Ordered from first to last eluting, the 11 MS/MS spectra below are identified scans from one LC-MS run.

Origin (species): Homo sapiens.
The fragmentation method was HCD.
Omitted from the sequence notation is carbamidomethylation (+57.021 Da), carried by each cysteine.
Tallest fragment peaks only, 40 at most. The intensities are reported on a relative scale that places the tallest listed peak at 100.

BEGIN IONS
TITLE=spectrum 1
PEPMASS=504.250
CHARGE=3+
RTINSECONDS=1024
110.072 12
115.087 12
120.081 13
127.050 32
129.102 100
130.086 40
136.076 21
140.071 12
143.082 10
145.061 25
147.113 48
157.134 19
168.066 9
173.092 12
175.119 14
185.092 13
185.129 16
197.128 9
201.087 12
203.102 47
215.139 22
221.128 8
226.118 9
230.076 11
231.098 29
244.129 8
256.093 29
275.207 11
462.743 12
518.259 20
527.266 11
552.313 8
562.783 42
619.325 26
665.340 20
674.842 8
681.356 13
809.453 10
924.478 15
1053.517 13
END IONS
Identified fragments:
129.102  y1-H2O
147.113  y1
562.783  y9++
130.086  y1-NH3
256.093  b2-H2O
619.325  y10++
145.061  b1
136.076  imm Y
518.259  y8-H2O++
157.134  int. LA-CO
185.129  int. LA
924.478  y7
1053.517  y8
681.356  y5
201.087  int. AE
173.092  int. AE-CO
462.743  y7++
527.266  y8++
275.207  y2
809.453  y6
244.129  int. DK
674.842  y11-H2O++
552.313  y4
Possible sequences:
* [+43.0058]-TELAEDKENYKK (99%)
Protein's organism: Homo sapiens

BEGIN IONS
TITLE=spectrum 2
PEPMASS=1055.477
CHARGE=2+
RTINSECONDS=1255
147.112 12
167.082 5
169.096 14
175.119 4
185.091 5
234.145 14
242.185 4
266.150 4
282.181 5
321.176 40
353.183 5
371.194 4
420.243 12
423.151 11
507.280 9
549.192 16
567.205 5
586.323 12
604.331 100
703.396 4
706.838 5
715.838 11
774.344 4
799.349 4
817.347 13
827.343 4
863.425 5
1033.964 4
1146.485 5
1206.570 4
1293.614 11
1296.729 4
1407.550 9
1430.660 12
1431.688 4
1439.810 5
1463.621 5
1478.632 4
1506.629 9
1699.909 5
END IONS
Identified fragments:
604.331  y6
321.176  y3
549.192  b5-H2O
234.145  y2
817.347  b7
147.112  y1
586.323  y6-H2O
1430.660  y14
420.243  y4
1293.614  y13
423.151  b3
715.838  y14++
1407.550  b13
507.280  y5
1506.629  b14
167.082  int. PS-H2O
185.091  int. PS
1146.485  b11
706.838  y14-H2O++
567.205  b5
863.425  y8
799.349  b7-H2O
703.396  y7
1206.570  y12
371.194  int. PSVS
1478.632  a14
Possible sequences:
* [+43.0058]-TYDSGIHSGANTCVPSVSSK (99%)
Protein's organism: Homo sapiens

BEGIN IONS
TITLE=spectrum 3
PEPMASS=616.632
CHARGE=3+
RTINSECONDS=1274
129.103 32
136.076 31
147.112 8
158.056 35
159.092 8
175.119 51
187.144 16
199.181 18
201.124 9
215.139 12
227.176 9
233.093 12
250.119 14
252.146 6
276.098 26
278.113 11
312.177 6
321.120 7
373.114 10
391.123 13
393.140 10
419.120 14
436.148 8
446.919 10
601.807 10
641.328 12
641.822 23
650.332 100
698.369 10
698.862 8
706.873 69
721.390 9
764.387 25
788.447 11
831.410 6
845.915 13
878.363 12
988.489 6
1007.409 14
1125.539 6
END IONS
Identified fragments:
650.332  y10++
706.873  y11++
175.119  y1
158.056  b1
136.076  imm Y
764.387  y12++
641.822  y10-NH3++
250.119  int. NY-CO
419.120  b3-NH3
845.915  y13++
641.328  y10-H2O++
278.113  int. NY
601.807  y9++
436.148  b3
321.120  b2
312.177  y2
831.410  y6
Possible sequences:
* [+43.0058]-NYDLPTNRENYIHR (99%)

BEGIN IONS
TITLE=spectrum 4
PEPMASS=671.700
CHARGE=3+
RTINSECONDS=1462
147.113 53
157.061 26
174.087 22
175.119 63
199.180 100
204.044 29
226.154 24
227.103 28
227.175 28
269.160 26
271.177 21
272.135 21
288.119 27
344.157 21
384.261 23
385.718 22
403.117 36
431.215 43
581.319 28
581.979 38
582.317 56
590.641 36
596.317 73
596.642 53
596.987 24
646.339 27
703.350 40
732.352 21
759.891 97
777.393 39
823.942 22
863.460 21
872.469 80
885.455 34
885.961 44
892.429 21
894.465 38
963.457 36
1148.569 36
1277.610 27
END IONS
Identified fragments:
759.891  y14++
872.469  y16++
582.317  y16+++ isotope
147.113  y1
703.350  y13++
581.979  y16+++
581.319  y11++
823.942  y15++
892.429  y9
863.460  y16-H2O++
Possible sequences:
* [+43.0058]-LLPKLDELRDEGKASSAK (90%)
Protein's organism: Homo sapiens

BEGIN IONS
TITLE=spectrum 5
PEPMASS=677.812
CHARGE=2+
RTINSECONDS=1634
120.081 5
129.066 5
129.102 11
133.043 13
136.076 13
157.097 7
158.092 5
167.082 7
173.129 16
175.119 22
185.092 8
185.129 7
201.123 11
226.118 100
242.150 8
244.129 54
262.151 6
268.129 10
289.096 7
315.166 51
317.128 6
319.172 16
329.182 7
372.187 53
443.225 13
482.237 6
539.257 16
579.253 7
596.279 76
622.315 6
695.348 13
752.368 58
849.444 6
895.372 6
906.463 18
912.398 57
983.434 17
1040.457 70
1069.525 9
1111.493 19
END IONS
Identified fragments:
226.118  b2-H2O
596.279  y6
1040.457  y11
752.368  y8
912.398  y9
244.129  b2
372.187  b4
315.166  b3
175.119  y1
1111.493  y12
983.434  y10
319.172  y3
539.257  y5
443.225  b5
695.348  y7
133.043  imm C(cam)
136.076  imm Y
129.102  int. GV-CO
242.150  int. LAG
157.097  int. GV
579.253  y6-NH3
185.129  int. LA
289.096  int. GAC
482.237  y4
317.128  int. CGV
262.151  y2
895.372  y9-NH3
129.066  int. AG
158.092  y1-NH3
Possible sequences:
* [+43.0058]-SLAGACGVGGYGSR (99%)
Protein's organism: Homo sapiens

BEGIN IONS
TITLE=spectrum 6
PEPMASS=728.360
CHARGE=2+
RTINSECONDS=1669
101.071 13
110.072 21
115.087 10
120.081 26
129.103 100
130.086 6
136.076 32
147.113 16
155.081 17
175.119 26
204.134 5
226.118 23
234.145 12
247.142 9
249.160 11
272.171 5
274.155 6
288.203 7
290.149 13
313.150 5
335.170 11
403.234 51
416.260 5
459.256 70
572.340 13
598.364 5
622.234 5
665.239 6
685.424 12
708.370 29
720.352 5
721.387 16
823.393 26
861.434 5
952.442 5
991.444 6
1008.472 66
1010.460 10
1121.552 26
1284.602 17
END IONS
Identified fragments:
1008.472  y8
136.076  imm Y
708.370  y5
823.393  y6
175.119  y1
1121.552  y9
1284.602  y10
101.071  imm Q
335.170  b2
288.203  y2
991.444  y8-NH3
416.260  y3
Possible sequences:
* [+43.0058]-KYLGQDYEQLR (90%)
Protein's organism: Homo sapiens

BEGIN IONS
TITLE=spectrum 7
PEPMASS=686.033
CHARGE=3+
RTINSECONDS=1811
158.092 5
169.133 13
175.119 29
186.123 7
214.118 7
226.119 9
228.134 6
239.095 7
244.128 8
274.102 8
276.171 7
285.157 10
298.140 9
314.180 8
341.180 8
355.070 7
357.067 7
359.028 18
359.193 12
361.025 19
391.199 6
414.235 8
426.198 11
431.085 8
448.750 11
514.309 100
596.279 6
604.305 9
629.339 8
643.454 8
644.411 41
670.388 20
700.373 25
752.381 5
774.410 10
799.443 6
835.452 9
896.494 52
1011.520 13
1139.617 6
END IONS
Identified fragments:
514.309  y4
896.494  y8
175.119  y1
700.373  y6
1011.520  y9
448.750  y8++
426.198  b5-H2O
285.157  int. GIN
835.452  y15++
341.180  int. KDP
274.102  b3
244.128  int. KD
629.339  y5
214.118  int. NV
186.123  int. NV-CO
276.171  int. FK
1139.617  y10
391.199  int. FKD
799.443  y7
228.134  int. IN
158.092  y1-NH3
Possible sequences:
* TN[+0.9840]GLGINVFKDPVADPNKR (99%)
Protein's organism: Homo sapiens

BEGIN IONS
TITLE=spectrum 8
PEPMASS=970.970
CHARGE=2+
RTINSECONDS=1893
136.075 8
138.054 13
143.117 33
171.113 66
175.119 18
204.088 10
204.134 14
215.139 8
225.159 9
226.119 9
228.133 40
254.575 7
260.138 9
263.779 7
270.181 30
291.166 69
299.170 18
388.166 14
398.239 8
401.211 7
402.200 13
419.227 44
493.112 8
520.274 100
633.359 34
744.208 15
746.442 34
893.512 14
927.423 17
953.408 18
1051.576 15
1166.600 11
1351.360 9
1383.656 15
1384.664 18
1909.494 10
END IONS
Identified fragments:
520.274  y5
291.166  y3
171.113  b2
419.227  y4
228.133  int. VQ
633.359  y6
746.442  y7
143.117  a2
270.181  b3
1384.664  y13 isotope
299.170  int. AVQ
1383.656  y13
1051.576  y10
204.134  y2
893.512  y8
388.166  int. VQC
402.200  y4-NH3
1166.600  y11
398.239  b4
215.139  int. LT
401.211  y4-H2O
Possible sequences:
* VAVQCGCDGTFLLTQSGK (90%)
Protein's organism: Homo sapiens

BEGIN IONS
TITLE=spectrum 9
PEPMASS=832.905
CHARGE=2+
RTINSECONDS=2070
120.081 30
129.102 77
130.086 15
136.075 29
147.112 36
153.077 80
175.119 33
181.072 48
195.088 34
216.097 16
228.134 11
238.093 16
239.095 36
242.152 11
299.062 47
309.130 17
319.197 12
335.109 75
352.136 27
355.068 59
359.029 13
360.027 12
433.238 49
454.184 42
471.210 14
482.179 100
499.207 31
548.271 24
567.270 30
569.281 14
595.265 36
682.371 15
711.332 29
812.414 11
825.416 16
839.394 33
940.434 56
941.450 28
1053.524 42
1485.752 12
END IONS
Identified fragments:
482.179  b4-NH3
153.077  a1
129.102  y1-H2O
335.109  b3-NH3
940.434  y9
433.238  y4
181.072  b1
1053.524  y10
147.112  y1
595.265  b5-NH3
839.394  y8
499.207  b4
120.081  imm F
711.332  y6
136.075  imm Y
352.136  b3
548.271  y5
216.097  int. NT
238.093  b2
130.086  y1-NH3
471.210  a4
319.197  y3
Possible sequences:
* [+43.0058]-HGNFLLTGAYDNTAK (99%)
Protein's organism: Homo sapiens

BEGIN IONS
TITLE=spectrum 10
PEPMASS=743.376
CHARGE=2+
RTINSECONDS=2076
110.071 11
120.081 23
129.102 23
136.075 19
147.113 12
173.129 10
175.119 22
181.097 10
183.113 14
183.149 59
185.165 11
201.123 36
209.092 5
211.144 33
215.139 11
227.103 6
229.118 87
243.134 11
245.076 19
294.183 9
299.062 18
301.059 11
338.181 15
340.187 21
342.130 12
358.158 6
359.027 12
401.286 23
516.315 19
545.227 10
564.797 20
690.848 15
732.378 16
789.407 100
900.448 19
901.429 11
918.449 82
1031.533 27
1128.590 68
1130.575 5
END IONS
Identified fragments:
789.407  y7
229.118  b2
918.449  y8
1128.590  y10
183.149  int. PL-CO
201.123  a2
211.144  int. PL
1031.533  y9
401.286  y3
340.187  int. EPL
564.797  y10++
245.076  int. DE
516.315  y4
900.448  y8-H2O
732.378  y6
342.130  int. DEP
901.429  y8-NH3
243.134  int. LE
215.139  int. LE-CO
358.158  b3
227.103  int. EP
209.092  int. EP-H2O
Possible sequences:
* IDEPLEGSEDRII (99%)
Protein's organism: Homo sapiens

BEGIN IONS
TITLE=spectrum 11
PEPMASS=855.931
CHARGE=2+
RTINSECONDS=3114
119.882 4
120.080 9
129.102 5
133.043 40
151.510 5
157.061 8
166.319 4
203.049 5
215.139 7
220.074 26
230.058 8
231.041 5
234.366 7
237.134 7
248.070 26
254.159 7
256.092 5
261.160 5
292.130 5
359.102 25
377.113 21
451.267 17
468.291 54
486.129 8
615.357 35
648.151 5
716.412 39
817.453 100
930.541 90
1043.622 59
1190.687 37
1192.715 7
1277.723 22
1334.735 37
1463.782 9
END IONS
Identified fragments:
817.453  y7
930.541  y8
1043.622  y9
468.291  y4
133.043  a1
716.412  y6
1334.735  y12
1190.687  y10
615.357  y5
248.070  b2
220.074  a2
359.102  b3-H2O
1277.723  y11
377.113  b3
451.267  y4-NH3
1463.782  y13
120.080  imm F
230.058  b2-H2O
254.159  int. PR
215.139  y2
292.130  int. GSF
261.160  int. FL
Possible sequences:
* CSEGSFLLTTFPRPV (99%)
Protein's organism: Homo sapiens